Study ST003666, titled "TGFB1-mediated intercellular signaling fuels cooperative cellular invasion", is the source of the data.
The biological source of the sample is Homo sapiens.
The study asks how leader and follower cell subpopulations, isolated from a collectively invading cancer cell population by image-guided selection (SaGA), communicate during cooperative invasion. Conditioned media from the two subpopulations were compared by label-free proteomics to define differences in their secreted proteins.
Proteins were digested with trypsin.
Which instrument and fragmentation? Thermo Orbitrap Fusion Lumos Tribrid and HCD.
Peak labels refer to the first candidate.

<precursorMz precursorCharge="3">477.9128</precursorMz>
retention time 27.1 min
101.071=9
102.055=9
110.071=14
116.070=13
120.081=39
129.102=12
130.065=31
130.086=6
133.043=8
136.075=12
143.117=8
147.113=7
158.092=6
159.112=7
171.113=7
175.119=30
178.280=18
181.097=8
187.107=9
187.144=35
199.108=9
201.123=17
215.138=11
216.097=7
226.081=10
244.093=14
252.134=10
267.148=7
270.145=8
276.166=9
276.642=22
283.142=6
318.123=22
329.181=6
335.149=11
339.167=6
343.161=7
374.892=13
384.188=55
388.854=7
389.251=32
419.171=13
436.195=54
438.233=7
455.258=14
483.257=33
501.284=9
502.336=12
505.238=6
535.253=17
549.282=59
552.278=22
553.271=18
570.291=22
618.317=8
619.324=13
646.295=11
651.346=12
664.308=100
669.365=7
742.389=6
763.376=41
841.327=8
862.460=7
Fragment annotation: 133.043 is Imm-C(cam), 158.092 is y1-NH3, 159.112 is VS-CO internal, 171.113 is a2, 175.119 is y1, 181.097 is b2-H2O, 187.107 is VS internal, 187.144 is LT-CO internal, 199.108 is b2, 215.138 is LT internal, 252.134 is b3-H2O, 270.145 is b3, 318.123 is y2-NH3, 335.149 is y2, 384.188 is b4, 419.171 is y3-NH3, 436.195 is y3, 455.258 is a5, 483.257 is b5, 549.282 is y4, 552.278 is b6-H2O, 570.291 is b6, 646.295 is y5-H2O, 651.346 is b7-H2O, 664.308 is y5, 763.376 is y6
Interpretation: PTANVSVVDLTC[+57.0215]R, 99%
Calculated monoisotopic mass: 1430.7188 Da; Precursor error: -1.5 ppm; From protein: Glyceraldehyde-3-phosphate dehydrogenase (GAPDH, P04406); Protein positions: 236-248; Precursor neutral mass: 1430.717 Da; Residues whose order the peaks leave open: P1-T2